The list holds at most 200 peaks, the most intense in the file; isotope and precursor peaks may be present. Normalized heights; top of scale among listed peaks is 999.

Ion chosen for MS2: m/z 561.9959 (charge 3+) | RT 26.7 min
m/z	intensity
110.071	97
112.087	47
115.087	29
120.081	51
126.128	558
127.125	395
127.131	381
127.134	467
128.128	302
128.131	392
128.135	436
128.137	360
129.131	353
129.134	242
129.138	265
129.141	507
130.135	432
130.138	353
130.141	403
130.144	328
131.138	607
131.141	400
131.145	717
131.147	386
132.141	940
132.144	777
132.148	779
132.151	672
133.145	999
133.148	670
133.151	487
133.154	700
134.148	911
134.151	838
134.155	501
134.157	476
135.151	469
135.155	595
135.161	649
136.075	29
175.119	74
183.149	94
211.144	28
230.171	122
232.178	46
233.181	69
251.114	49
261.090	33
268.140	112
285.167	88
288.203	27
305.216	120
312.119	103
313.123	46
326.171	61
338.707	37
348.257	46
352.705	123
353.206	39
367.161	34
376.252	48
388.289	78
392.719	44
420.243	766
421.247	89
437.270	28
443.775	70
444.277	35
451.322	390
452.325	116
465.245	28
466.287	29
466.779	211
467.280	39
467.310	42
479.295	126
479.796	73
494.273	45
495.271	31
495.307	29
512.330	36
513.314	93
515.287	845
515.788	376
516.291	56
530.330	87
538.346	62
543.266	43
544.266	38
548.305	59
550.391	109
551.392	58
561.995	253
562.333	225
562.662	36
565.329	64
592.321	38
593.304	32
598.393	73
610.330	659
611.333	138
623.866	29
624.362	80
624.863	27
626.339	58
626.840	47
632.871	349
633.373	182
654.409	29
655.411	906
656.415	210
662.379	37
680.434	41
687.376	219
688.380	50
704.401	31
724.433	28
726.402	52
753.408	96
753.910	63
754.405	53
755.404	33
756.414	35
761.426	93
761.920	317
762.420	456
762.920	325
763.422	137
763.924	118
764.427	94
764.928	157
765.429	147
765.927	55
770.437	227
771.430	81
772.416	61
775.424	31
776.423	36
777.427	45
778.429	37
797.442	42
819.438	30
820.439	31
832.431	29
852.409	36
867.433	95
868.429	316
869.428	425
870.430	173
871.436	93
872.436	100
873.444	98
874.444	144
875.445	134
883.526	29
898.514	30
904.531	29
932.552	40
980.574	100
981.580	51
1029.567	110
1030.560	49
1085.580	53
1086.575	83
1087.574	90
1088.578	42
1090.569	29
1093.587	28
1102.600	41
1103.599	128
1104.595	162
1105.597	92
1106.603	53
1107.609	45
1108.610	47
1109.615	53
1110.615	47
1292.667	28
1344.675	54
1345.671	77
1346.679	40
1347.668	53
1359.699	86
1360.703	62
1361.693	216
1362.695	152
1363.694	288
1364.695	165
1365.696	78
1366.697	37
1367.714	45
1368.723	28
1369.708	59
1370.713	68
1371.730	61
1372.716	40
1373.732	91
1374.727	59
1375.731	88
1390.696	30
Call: [+304.2071]-DQRPLN[+0.9840]GFK[+304.2071]
Confidence: 99%
Other possibilities: nothing close
Modifications: a TMTpro tag on the N-terminus, deamidation on N6 and a TMTpro tag on K9; Formula: C63[13C]14H124N16[15N]4O21; Monoisotopic mass: 1682.9601 Da; Mass error: +3.4 ppm; Matched intensity: 70%; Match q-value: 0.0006; Protein: MMS19 nucleotide excision repair protein homolog (MMS19, Q96T76); Taxon: Homo sapiens; Measured neutral mass: 1682.966 Da; Residues the ladder does not order: none
Marked peaks:
Imm-R-NH3: 112.087
Imm-F: 120.081
tag reporter: 126.128
tag reporter: 127.125
tag reporter: 127.131
tag reporter: 127.134
tag reporter: 128.128
tag reporter: 128.131
tag reporter: 128.135
tag reporter: 128.137
tag reporter: 129.131
tag reporter: 129.134
tag reporter: 129.138
tag reporter: 129.141
tag reporter: 130.135
tag reporter: 130.138
tag reporter: 130.141
tag reporter: 130.144
tag reporter: 131.138
tag reporter: 131.141
tag reporter: 131.145
tag reporter: 131.147
tag reporter: 132.141
tag reporter: 132.144
tag reporter: 132.148
tag reporter: 132.151
tag reporter: 133.145
tag reporter: 133.148
tag reporter: 133.151
tag reporter: 133.154
tag reporter: 134.148
tag reporter: 134.151
tag reporter: 134.155
tag reporter: 134.157
tag reporter: 135.151
tag reporter: 135.155
tag reporter: 135.161
cleaved tag: 305.216
int(PLN[+0.9840]): 326.171
b3 2+: 352.705
b3 2+ M+1: 353.206
b4-NH3 2+: 392.719
b1: 420.243
b1 M+1: 421.247
y1: 451.322
y1 M+1: 452.325
int(QRPL): 495.307
b6 2+: 515.287
b6 2+ M+1: 515.788
b6 2+ M+2: 516.291
b2: 548.305
precursor 3+: 561.995
precursor 3+ M+1: 562.333
precursor 3+ M+2: 562.662
y2: 598.393
y8-NH3 2+: 624.362
y8-NH3 2+ M+1: 624.863
y8 2+: 632.871
y8 2+ M+1: 633.373
y3: 655.411
y3 M+1: 656.415
b3-NH3: 687.376
b3-NH3 M+1: 688.380
b3: 704.401
y4-NH3: 753.408
y4-NH3 M+1: 754.405
y4-NH3 M+2: 755.404
y4: 770.437
y5: 883.526
y6: 980.574
y6 M+1: 981.580
b6: 1029.567

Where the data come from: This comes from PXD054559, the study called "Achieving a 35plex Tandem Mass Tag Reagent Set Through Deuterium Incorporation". Source species: Homo sapiens. Sample conditions: material: cells. Protease for the digest: trypsin. Spectra were acquired by HCD fragmentation.